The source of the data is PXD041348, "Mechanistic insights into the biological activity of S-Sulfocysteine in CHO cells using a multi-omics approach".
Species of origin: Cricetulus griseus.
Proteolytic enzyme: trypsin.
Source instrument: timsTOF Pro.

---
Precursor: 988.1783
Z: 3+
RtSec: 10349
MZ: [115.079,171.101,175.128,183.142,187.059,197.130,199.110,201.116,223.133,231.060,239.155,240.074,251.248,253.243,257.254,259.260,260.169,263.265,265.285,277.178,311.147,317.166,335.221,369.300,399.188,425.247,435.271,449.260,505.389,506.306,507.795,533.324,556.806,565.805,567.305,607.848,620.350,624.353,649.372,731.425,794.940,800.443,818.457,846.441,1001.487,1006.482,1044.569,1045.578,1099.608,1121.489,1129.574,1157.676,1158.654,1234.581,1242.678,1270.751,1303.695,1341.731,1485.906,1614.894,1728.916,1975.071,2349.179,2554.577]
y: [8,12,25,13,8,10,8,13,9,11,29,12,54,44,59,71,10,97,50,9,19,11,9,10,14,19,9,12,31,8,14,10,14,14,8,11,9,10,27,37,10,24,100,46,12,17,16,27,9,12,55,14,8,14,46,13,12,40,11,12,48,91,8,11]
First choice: [TMTpro]-DLPTSPVDLVINC[Carbamidomethyl]LDC[Carbamidomethyl]PENAFLR - high
PTMs: a TMTpro tag on the N-terminus, carbamidomethylation on C13 and carbamidomethylation on C16
Molecular formula: C123[13C]7H209N31[15N]2O41S2
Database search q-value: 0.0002
Species: Cricetulus griseus
Neutral mass: 2961.513 Da
Order not fixed by the main ion series: D1-L2, P3-T4, P6-L9, V10-C13, P17-E18, F21-R23
Peak annotations:
- int(SPVD), 399.188
- y(3), 435.271
- y(4), 506.306
- b(2), 533.324
- y(5), 620.350
- b(4), 731.425
- b(5)-H2O, 800.443
- b(5), 818.457
- y(7), 846.441
- y(8), 1006.482
- y(9), 1121.489
- y(10), 1234.581
- b(9), 1242.678
- b(13), 1728.916